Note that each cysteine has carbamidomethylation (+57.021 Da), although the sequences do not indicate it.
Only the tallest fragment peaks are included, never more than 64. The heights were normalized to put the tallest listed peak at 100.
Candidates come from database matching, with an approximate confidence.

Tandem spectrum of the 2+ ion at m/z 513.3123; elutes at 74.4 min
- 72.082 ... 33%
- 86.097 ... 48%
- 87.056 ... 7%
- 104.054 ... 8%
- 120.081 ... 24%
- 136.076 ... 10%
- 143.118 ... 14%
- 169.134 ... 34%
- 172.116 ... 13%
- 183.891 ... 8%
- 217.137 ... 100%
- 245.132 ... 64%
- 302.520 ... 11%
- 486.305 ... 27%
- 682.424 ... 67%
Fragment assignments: y4 (486.305) | y6 (682.424) | b2 (245.132) | a2 (217.137) | V immonium (72.082) | L/I immonium (86.097) | M immonium (104.054)
Match: MLVPVTLPR (prob. 90%)
PTMs: none; Chemical formula: C47H84N12O11S; Calculated monoisotopic mass: 1024.6103 Da; Mass error: -0.3 ppm; Backbone bonds with an ion: 3 of 8; Stretches of unproven order: M1-L2, P4-V5, T6-R9

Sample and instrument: Origin (species): Microbacterium sp. LEw-1055. The sample: strain: Viu22. Proteins were cut into peptides with trypsin. MS used: Q Exactive HF.